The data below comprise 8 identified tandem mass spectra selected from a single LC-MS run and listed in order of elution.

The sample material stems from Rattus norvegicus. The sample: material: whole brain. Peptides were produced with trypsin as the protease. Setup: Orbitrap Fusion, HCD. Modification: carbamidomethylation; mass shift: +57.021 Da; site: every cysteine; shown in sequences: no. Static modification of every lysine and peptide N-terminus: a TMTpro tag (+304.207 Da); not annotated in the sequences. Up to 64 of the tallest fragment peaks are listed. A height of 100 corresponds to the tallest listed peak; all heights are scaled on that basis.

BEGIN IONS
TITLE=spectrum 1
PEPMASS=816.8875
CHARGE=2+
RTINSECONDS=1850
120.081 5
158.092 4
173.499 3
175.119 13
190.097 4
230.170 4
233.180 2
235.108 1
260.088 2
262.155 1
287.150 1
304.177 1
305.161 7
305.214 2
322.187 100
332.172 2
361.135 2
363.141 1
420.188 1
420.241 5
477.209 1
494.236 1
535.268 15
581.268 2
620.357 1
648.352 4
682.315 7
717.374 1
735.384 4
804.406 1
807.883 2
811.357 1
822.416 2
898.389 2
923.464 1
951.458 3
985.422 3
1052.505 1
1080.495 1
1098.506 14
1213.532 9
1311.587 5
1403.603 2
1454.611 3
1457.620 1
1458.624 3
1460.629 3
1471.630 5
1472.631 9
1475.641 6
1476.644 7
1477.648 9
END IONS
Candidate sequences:
#1 DDISSETSGDFR: 99%
Theoretical neutral mass: 1631.7599 Da | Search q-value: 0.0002 | Order not shown by the fragments: G9-D10
Interpreted peaks: Imm-F at 120.081; y1-NH3 at 158.092; y1 at 175.119; internal SGD at 260.088; y2-H2O at 304.177; y2-NH3 at 305.161; whole tag at 305.214; y2 at 322.187; internal TSGD at 361.135; y3-NH3 at 420.188; b1 at 420.241; y4-NH3 at 477.209; y4 at 494.236; b2 at 535.268; y5 at 581.268; a3 at 620.357; b3 at 648.352; y6 at 682.315; b4-H2O at 717.374; b4 at 735.384; b5-H2O at 804.406; precursor-H2O²⁺ at 807.883; y7 at 811.357; b5 at 822.416; y8 at 898.389; a6 at 923.464; b6 at 951.458; y9 at 985.422; b7 at 1052.505; y10-H2O at 1080.495; y10 at 1098.506; y11 at 1213.532; b10 at 1311.587

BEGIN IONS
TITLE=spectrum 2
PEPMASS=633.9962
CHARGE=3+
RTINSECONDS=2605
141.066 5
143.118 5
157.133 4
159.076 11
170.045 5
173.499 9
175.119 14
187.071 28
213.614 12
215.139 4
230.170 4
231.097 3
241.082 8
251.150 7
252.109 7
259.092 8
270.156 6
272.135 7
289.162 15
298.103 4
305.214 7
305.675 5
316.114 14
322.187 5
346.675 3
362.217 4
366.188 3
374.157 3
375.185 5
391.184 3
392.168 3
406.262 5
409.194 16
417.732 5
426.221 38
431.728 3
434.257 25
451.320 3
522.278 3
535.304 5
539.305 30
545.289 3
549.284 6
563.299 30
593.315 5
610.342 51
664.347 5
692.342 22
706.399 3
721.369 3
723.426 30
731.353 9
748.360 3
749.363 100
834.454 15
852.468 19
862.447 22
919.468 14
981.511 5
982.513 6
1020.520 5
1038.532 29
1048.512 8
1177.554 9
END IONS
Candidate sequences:
#1 EEEGIGEELAIHNR: 99%
Theoretical neutral mass: 1898.9659 Da | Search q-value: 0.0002 | Order not shown by the fragments: none
Interpreted peaks: internal EG-CO at 159.076; y1 at 175.119; internal EG at 187.071; y3²⁺ at 213.614; internal EE-CO at 231.097; internal EE-H2O at 241.082; internal IH at 251.150; internal HN at 252.109; internal EE at 259.092; y4²⁺ at 270.156; y2-NH3 at 272.135; y2 at 289.162; internal EEG-H2O at 298.103; whole tag at 305.214; y5²⁺ at 305.675; internal EEG at 316.114; internal AIH at 322.187; y6²⁺ at 362.217; a1 at 406.262; y3-NH3 at 409.194; y7-H2O²⁺ at 417.732; y3 at 426.221; b1 at 434.257; y4-NH3 at 522.278; a2 at 535.304; y4 at 539.305; b2-H2O at 545.289; b2 at 563.299; y5-NH3 at 593.315; y5 at 610.342; a3 at 664.347; b3 at 692.342; y6-NH3 at 706.399; a4 at 721.369; y6 at 723.426; b4-H2O at 731.353; b4 at 749.363; y7-H2O at 834.454; y7 at 852.468; b5 at 862.447; b6 at 919.468; y8 at 981.511; y8+i at 982.513; y9-H2O at 1020.520; y9 at 1038.532; b7 at 1048.512; b8 at 1177.554

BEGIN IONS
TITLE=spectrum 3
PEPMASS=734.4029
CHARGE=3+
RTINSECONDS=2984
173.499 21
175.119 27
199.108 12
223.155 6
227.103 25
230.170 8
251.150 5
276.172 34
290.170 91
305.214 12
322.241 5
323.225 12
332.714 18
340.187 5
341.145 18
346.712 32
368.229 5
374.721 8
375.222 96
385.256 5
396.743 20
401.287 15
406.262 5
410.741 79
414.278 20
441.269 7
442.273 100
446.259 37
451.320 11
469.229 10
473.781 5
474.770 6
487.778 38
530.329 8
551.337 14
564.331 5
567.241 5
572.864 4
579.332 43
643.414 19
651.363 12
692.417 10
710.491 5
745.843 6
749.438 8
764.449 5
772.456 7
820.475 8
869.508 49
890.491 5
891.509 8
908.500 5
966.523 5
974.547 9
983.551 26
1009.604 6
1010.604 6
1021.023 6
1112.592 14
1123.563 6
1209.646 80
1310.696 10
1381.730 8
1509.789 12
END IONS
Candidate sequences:
#1 HHLGAATPENPEIELLR: 99%
Theoretical neutral mass: 2200.1925 Da | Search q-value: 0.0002 | Order not shown by the fragments: none
Interpreted peaks: y1 at 175.119; internal TP at 199.108; internal HL-CO at 223.155; internal PE at 227.103; internal HL at 251.150; b2²⁺ at 290.170; whole tag at 305.214; internal PEI at 340.187; internal PEN at 341.145; b3²⁺ at 346.712; b4²⁺ at 375.222; y3 at 401.287; b5²⁺ at 410.741; a1 at 414.278; b1 at 442.273; b6²⁺ at 446.259; internal PEIE at 469.229; b7-H2O²⁺ at 487.778; y4 at 530.329; a2 at 551.337; internal PENPE at 567.241; b2 at 579.332; y5 at 643.414; b3 at 692.417; b4 at 749.438; y6 at 772.456; b5 at 820.475; y7 at 869.508; b6 at 891.509; y8-NH3 at 966.523; b7-H2O at 974.547; y8 at 983.551; y9 at 1112.592; y10 at 1209.646; y11 at 1310.696; y12 at 1381.730; y14 at 1509.789

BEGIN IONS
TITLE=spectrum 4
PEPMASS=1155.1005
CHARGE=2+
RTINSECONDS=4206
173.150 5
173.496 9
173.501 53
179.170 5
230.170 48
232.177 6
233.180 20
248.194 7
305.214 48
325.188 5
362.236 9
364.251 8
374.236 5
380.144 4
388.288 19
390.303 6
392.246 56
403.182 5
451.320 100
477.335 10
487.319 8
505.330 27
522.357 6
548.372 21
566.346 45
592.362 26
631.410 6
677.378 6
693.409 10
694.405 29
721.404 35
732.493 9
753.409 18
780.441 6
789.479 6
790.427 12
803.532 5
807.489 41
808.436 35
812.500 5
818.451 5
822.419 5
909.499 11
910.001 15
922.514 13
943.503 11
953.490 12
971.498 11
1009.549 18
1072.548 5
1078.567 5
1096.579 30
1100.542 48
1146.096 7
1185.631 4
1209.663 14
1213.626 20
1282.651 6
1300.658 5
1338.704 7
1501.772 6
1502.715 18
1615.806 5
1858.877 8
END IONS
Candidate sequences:
#1 SLSESYELSSDLQDK: 99%
Theoretical neutral mass: 2308.1931 Da | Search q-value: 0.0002 | Order not shown by the fragments: none
Interpreted peaks: whole tag at 305.214; a1 at 364.251; internal ESY at 380.144; b1 at 392.246; internal LSSD at 403.182; y1 at 451.320; a2 at 477.335; b2-H2O at 487.319; b2 at 505.330; y2 at 566.346; b3 at 592.362; y3-NH3 at 677.378; a4 at 693.409; y3 at 694.405; b4 at 721.404; a5 at 780.441; y4-H2O at 789.479; b5-H2O at 790.427; y4 at 807.489; b5 at 808.436; y5 at 922.514; a6 at 943.503; b6-H2O at 953.490; b6 at 971.498; y6 at 1009.549; a7 at 1072.548; y7-H2O at 1078.567; y7 at 1096.579; b7 at 1100.542; precursor-H2O²⁺ at 1146.096; a8 at 1185.631; y8 at 1209.663; b8 at 1213.626; b9-H2O at 1282.651; b9 at 1300.658; y9 at 1338.704; y10 at 1501.772; b11 at 1502.715; b12 at 1615.806; b14 at 1858.877

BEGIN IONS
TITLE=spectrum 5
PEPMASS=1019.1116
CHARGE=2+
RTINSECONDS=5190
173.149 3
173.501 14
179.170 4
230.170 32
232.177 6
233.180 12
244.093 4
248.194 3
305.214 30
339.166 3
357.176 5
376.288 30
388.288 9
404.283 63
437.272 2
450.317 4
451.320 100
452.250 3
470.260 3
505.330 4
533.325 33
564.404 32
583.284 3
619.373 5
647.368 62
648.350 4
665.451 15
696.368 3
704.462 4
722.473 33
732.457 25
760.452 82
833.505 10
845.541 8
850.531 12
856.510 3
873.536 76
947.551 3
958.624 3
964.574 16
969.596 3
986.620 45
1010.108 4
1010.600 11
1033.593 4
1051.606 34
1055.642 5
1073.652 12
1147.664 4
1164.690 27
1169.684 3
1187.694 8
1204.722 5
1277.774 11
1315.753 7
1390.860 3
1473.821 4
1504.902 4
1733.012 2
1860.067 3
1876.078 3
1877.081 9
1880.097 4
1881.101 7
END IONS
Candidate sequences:
#1 VENLLLSNQGTIK: 99%
Theoretical neutral mass: 2036.2127 Da | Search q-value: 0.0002 | Order not shown by the fragments: none
Interpreted peaks: internal EN at 244.093; whole tag at 305.214; internal ENL-H2O at 339.166; internal ENL at 357.176; a1 at 376.288; b1 at 404.283; y1 at 451.320; internal ENLL at 470.260; a2 at 505.330; b2 at 533.325; y2 at 564.404; a3 at 619.373; b3 at 647.368; y3 at 665.451; y4-H2O at 704.462; y4 at 722.473; a4 at 732.457; b4 at 760.452; y5-NH3 at 833.505; a5 at 845.541; y5 at 850.531; b5-NH3 at 856.510; b5 at 873.536; y6-NH3 at 947.551; a6 at 958.624; y6 at 964.574; b6-NH3 at 969.596; b6 at 986.620; precursor-H2O²⁺ at 1010.108; precursor-NH3²⁺ at 1010.600; y7-H2O at 1033.593; y7 at 1051.606; b7-H2O at 1055.642; b7 at 1073.652; y8-NH3 at 1147.664; y8 at 1164.690; b8-H2O at 1169.684; b8 at 1187.694; y9 at 1277.774; b9 at 1315.753; y10 at 1390.860; b11 at 1473.821; y11 at 1504.902

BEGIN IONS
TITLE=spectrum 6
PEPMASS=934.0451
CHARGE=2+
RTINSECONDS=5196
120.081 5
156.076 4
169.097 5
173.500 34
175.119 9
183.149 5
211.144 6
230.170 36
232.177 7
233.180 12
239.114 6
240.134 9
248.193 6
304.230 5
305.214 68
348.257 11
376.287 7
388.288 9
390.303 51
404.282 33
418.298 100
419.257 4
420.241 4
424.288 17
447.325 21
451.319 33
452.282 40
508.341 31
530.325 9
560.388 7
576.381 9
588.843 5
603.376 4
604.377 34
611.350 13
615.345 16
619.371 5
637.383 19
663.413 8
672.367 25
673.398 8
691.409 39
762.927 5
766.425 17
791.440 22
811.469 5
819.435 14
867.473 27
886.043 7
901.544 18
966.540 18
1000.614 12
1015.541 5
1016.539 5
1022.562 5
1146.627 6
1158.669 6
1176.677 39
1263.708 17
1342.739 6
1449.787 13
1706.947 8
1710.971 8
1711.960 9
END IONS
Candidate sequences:
#1 IWSPLVTEEGK: 99%
Theoretical neutral mass: 1866.0748 Da | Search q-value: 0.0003 | Order not shown by the fragments: P4-L5
Interpreted peaks: internal PL-CO at 183.149; internal PL at 211.144; whole tag at 305.214; a1 at 390.303; b1 at 418.298; y1 at 451.319; y2 at 508.341; a2 at 576.381; y8²⁺ at 588.843; b2 at 604.377; y3-H2O at 619.371; y3 at 637.383; a3 at 663.413; b3-H2O at 673.398; b3 at 691.409; y4 at 766.425; y5 at 867.473; b5 at 901.544; y6 at 966.540; b6 at 1000.614; y8-H2O at 1158.669; y8 at 1176.677; y9 at 1263.708; y10 at 1449.787

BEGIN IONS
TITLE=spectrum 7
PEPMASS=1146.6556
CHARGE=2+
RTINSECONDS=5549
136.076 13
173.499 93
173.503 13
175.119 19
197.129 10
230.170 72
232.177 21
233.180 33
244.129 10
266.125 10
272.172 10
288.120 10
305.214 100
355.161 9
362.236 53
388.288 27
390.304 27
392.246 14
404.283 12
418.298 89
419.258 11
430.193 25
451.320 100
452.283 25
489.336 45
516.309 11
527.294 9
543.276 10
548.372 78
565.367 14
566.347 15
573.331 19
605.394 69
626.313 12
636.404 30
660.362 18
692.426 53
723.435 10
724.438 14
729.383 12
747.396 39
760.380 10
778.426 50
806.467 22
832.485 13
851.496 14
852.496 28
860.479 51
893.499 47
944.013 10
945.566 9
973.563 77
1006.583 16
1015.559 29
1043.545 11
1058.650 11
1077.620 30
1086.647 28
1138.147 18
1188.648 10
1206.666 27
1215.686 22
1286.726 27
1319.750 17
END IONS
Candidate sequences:
#1 GPGGSSLLIEALSNSGPK: 99%
Theoretical neutral mass: 2291.2982 Da | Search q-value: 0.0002 | Order not shown by the fragments: P2-G3
Interpreted peaks: whole tag at 305.214; b1 at 362.236; y1 at 451.320; b3 at 516.309; y2 at 548.372; b4 at 573.331; y3 at 605.394; b5 at 660.362; y4 at 692.426; b6-H2O at 729.383; b6 at 747.396; y5 at 806.467; a7 at 832.485; y14-H2O²⁺ at 851.496; b7 at 860.479; y6 at 893.499; a8 at 945.566; b8 at 973.563; y7 at 1006.583; a9 at 1058.650; y8 at 1077.620; b9 at 1086.647; precursor-NH3²⁺ at 1138.147; y9-H2O at 1188.648; y9 at 1206.666; b10 at 1215.686; b11 at 1286.726; y10 at 1319.750

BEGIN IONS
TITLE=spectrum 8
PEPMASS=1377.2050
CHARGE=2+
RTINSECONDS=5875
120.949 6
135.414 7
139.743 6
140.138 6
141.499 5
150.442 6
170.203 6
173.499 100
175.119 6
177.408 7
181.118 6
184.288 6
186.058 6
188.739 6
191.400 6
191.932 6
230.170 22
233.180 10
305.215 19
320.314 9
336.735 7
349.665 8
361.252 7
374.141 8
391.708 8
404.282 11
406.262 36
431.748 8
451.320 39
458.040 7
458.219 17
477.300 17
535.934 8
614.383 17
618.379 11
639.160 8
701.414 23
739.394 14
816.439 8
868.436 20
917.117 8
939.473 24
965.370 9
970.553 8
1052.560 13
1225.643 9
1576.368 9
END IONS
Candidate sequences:
#1 TAFDEAIAELDTLNEDSYK: 99%
Theoretical neutral mass: 2752.3940 Da | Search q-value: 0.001 | Order not shown by the fragments: F3-D4, A8-E15
Interpreted peaks: whole tag at 305.215; b1 at 406.262; y1 at 451.320; b2 at 477.300; y2 at 614.383; y3 at 701.414; b4 at 739.394; y4 at 816.439; b5 at 868.436; b6 at 939.473; b7 at 1052.560